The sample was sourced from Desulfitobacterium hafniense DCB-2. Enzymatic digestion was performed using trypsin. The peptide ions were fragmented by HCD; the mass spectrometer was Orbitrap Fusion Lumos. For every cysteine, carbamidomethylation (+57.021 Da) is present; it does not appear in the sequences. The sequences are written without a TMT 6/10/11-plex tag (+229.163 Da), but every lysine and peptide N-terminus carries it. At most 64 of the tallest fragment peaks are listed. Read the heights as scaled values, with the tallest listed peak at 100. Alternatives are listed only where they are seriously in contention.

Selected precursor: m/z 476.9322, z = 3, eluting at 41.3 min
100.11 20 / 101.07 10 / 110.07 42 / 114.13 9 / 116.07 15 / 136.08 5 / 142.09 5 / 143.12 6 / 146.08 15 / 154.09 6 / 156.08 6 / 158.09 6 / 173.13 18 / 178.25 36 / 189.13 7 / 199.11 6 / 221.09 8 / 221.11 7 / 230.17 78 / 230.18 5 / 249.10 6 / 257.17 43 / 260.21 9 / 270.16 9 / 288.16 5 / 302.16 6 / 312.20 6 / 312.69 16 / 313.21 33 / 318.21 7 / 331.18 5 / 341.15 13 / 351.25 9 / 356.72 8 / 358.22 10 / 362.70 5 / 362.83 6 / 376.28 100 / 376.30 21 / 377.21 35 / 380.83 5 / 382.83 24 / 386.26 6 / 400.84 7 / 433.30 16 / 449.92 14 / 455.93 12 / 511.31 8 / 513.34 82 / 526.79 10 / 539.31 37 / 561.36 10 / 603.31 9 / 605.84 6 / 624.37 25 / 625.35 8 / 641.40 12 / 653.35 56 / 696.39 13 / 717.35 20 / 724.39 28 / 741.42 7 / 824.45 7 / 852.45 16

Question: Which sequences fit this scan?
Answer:
#1 M[Oxidation]PENAQHK | high, 99%

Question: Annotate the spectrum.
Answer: 376.28 is y1, 513.34 is y2, 230.17 is cleaved tag, 653.35 is b4-CH4SO, 257.17 is y2(2+), 110.07 is H immonium, 539.31 is b3-CH4SO, 377.21 is b1, 724.39 is b5-CH4SO, 624.37 is y3-NH3, 717.35 is b4, 852.45 is b6-CH4SO, 312.69 is y3-NH3(2+), 341.15 is int. PEN, 641.40 is y3, 101.07 is Q immonium, 526.79 is y7(2+), 603.31 is b3, 356.72 is y4(2+)

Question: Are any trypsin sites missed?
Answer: Missed sites: 0.